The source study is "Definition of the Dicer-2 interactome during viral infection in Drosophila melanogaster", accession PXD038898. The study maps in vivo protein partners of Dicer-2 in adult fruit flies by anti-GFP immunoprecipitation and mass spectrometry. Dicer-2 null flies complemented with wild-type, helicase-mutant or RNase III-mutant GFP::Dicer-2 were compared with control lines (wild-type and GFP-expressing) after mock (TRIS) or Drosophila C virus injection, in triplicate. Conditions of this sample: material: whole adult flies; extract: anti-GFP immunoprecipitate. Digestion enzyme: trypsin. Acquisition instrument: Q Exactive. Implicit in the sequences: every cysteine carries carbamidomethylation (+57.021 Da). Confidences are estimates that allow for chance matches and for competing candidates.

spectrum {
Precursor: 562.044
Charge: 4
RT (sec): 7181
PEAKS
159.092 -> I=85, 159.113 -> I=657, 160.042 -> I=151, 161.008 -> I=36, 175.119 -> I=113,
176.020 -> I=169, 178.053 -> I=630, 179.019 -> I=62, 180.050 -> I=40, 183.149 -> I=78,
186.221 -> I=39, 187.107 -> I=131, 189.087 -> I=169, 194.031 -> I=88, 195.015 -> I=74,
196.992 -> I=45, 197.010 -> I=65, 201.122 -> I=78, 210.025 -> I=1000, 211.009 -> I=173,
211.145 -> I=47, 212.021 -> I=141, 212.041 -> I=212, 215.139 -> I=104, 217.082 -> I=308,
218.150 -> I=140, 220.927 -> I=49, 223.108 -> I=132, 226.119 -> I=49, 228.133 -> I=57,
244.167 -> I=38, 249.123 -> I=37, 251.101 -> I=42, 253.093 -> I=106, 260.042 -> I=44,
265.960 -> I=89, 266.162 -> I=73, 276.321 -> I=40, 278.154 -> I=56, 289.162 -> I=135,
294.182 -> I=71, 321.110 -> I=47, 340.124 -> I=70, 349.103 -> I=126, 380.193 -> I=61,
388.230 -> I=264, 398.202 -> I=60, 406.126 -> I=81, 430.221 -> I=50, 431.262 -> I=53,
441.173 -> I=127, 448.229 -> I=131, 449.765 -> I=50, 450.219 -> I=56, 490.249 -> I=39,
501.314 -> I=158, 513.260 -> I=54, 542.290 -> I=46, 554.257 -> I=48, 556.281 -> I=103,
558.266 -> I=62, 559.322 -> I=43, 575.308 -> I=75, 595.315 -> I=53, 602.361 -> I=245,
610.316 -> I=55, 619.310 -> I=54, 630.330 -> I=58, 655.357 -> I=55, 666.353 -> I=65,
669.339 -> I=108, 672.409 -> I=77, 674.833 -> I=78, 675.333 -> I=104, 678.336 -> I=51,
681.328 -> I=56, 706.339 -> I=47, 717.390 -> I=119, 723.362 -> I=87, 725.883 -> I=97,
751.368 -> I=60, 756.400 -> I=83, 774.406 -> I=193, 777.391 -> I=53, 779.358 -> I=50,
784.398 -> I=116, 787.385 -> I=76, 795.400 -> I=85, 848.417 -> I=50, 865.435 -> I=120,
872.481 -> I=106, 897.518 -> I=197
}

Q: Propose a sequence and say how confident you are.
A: {"HKALESEITSHDPQLQNVAK": "99%"}

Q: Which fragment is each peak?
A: 159.113 [y(3)^2]; 201.122 [y(2)-NH3]; 218.150 [y(2)]; 266.162 [b(2)]; 340.124 [internal SHD]; 398.202 [b(7)^2]; 431.262 [y(4)]; 441.173 [internal TSHD]; 450.219 [b(12)^3]; 542.290 [y(5)-NH3]; 556.281 [y(15)^3]; 559.322 [y(5)]; 575.308 [y(10)^2]; 610.316 [y(11)-NH3^2]; 666.353 [b(6)]; 669.339 [y(12)^2]; 672.409 [y(6)]; 674.833 [b(12)^2]; 675.333 [b(12)^2 M+1]; 723.362 [b(13)^2]; 725.883 [y(13)^2]; 777.391 [b(7)-H2O]; 787.385 [b(14)^2]; 795.400 [b(7)]; 897.518 [y(8)]

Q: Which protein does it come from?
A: Spectrin beta chain (beta-Spec, Q00963), residues 677 to 696.